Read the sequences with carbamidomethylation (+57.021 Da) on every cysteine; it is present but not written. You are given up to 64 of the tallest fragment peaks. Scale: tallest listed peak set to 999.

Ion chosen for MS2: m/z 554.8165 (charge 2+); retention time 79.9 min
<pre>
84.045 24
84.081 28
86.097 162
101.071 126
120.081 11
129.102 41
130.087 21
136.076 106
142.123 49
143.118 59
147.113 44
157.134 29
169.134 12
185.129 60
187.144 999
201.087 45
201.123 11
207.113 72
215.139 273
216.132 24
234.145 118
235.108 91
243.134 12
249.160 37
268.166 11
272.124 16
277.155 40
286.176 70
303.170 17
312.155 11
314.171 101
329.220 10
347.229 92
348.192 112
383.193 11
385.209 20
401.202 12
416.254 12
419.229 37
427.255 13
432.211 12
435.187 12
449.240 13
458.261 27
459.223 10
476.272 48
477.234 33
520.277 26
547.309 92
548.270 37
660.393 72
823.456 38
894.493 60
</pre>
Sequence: TLAYLAELSK, probability 99%
Modified residues: none
Monoisotopic mass: 1107.6176 Da
Precursor error: +0.8 ppm
Backbone bonds with an ion: 8 of 9
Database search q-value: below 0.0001
Residues the ladder does not order: T1-L2
Peaks accounted for:
imm E-H2O 84.045
imm K-NH3 84.081
imm L/I 86.097
y1-H2O 129.102
y1-NH3 130.087
imm Y 136.076
y1 147.113
internal LA-CO 157.134
internal LA 185.129
a2 187.144
internal AE 201.087
internal LS 201.123
internal AY-CO 207.113
b2 215.139
y2-H2O 216.132
y2 234.145
internal AY 235.108
internal EL 243.134
internal YL-CO 249.160
b3-H2O 268.166
internal YL 277.155
b3 286.176
internal LAE 314.171
y3-H2O 329.220
y3 347.229
internal LAY 348.192
internal AELS 401.202
internal AYLA 419.229
internal LAEL 427.255
b4 449.240
y4-H2O 458.261
y4 476.272
internal YLAE 477.234
y5 547.309
y6 660.393
y7 823.456
y8 894.493

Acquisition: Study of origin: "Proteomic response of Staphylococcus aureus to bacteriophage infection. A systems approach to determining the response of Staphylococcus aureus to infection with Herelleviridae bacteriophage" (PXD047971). The material is from Staphylococcus aureus. Sample details: strain: SA191REV (sequence type 239); material: cells; medium: LB. Digest: trypsin. Spectrometer: Q Exactive HF.